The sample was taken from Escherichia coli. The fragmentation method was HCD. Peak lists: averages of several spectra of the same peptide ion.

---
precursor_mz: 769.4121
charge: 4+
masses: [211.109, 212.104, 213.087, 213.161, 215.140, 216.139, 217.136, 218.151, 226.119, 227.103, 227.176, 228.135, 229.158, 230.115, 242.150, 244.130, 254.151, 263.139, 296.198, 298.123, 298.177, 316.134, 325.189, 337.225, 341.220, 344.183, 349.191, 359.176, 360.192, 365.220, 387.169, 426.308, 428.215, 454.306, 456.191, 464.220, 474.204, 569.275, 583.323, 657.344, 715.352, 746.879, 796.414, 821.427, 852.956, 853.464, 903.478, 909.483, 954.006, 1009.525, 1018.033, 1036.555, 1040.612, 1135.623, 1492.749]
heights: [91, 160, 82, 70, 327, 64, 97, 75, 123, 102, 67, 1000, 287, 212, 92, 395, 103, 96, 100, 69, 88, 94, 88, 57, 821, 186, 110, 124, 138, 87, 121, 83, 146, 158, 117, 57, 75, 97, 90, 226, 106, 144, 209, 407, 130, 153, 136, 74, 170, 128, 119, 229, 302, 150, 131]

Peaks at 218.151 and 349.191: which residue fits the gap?
The interval measures 131.040 and matches methionine (M), residue mass 131.040.

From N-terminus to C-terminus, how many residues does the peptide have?
28 residues long.

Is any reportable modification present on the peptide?
Negative.

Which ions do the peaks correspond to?
y2: 218.151
y3: 349.191
y4: 464.220
y7: 821.427
y9: 1036.555
y10: 1135.623
y13: 1492.749
y13^2: 746.879
y14^2: 796.414
y15^2: 852.956
y16^2: 903.478
y17^2: 954.006
y18^2: 1018.033
b2: 228.135
b3: 341.220
b4: 454.306
y18-17^2: 1009.525
b2-17: 211.109
b9-18: 909.483
a4: 426.308
int QT-18: 212.104
int LV: 213.161
int TL: 215.140
int SK: 216.139
int LI: 227.176
int QT: 230.115
int IQ: 242.150
int PSM-18: 298.123
int IPS: 298.177
int PSM: 316.134
int PSMA: 387.169
int PSMAS: 474.204
y15^2 isotope: 853.464

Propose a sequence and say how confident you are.
LNLIPSMASIQTTLVNNEVSKPLFDMAK - secure

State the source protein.
Protein YdgA (ydgA, P77804), residues 109 to 136.

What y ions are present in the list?
y2, y3, y4, y7, y9, y10, y13, y14, y15, y16, y17 and y18.